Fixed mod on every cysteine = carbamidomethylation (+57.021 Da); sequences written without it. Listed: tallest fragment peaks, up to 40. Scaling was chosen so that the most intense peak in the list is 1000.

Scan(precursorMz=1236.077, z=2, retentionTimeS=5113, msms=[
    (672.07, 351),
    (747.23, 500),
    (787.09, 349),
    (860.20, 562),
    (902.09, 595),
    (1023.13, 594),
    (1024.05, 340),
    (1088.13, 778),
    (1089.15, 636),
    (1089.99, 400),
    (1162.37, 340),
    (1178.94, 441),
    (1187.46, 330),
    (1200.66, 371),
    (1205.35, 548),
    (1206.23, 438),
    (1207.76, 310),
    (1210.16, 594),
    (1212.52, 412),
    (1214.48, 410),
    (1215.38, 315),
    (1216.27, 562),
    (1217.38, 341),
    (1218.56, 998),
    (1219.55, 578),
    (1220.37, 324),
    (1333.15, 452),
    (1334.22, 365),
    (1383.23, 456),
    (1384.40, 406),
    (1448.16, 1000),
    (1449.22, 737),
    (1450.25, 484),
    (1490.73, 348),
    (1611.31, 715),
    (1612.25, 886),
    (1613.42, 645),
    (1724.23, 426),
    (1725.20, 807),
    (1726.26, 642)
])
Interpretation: YLDELILYDNMWDDGNSLGPK
Conf.: fairly high
Mods: none; Theoretical neutral mass: 2470.1362 Da; Explained intensity: 47%; Bond coverage: 8 of 20; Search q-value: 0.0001; Observed mass: 2470.139 Da
Assigned peaks:
y7: 672.07
y8: 787.09
y9: 902.09
y10: 1088.13
y12: 1333.15
y13: 1448.16
y14: 1611.31
b6: 747.23
b7: 860.20
b8: 1023.13
b11: 1383.23
b8 isotope: 1024.05
y10 isotope: 1089.15
y12 isotope: 1334.22
b11 isotope: 1384.40
y13 isotope: 1449.22
y14 isotope: 1612.25

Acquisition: Enzyme: trypsin. Dissociation method: CID. Fragment m/z values are accurate only to about 0.5.